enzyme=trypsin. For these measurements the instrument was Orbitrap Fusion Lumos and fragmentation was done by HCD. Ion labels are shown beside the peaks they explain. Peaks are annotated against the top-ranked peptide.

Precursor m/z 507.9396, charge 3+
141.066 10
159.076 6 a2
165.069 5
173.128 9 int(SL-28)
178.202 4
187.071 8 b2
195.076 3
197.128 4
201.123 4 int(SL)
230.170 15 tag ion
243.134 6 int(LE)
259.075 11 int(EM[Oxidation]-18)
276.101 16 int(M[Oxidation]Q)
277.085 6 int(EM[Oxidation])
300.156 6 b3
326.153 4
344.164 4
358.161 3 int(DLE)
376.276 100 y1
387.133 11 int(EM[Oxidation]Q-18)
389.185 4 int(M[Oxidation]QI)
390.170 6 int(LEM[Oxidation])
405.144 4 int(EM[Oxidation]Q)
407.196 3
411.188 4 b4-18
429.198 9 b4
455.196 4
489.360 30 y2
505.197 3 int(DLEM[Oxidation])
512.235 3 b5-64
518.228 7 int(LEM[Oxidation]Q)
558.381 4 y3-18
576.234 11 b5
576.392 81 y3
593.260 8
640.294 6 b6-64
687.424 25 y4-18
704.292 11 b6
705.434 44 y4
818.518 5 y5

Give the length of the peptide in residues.
11 amino acid residues.

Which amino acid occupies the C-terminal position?
K, lysine.

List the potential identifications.
ADLEM[Oxidation]QIESLK[TMT6plex] - 99%